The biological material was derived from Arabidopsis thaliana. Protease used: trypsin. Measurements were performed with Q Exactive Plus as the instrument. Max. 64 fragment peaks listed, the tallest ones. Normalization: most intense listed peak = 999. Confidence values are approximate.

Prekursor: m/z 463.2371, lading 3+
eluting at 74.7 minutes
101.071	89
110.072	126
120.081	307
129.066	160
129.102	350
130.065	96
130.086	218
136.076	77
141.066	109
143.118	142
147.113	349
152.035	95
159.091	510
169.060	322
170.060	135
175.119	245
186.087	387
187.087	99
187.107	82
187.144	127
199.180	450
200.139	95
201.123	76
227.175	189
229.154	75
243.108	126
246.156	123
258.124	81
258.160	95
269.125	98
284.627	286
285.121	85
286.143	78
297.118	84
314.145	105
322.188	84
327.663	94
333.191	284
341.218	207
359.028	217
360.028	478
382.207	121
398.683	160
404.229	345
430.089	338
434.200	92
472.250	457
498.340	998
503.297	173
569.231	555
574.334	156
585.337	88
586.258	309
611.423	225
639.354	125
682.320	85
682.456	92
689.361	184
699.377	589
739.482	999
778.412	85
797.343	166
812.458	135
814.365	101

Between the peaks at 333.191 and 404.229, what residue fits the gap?
For a gap of 71.038, the match is alanine (A), with residue mass 71.037.

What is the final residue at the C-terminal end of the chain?
K (lysine).

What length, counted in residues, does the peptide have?
Peptide length = 12 residues.

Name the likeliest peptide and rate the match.
1) QARDDIDAVAWK [99%]

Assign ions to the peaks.
a1 (101.071), y1-H2O (129.102), y1-NH3 (130.086), y1 (147.113), Imm-W (159.091), b5-H2O²⁺ (284.627), b5-NH3²⁺ (285.121), y2 (333.191), b7-H2O²⁺ (398.683), y3 (404.229), b8-H2O²⁺ (434.200), y4 (503.297), b5-NH3 (569.231), y5 (574.334), b5 (586.258), b6-NH3 (682.320), y6 (689.361), b7-NH3 (797.343), b7 (814.365)

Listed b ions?
b5 and b7.

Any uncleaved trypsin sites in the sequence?
Number missed: 1, directly after R3.

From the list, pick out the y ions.
y1, y2, y3, y4, y5 and y6.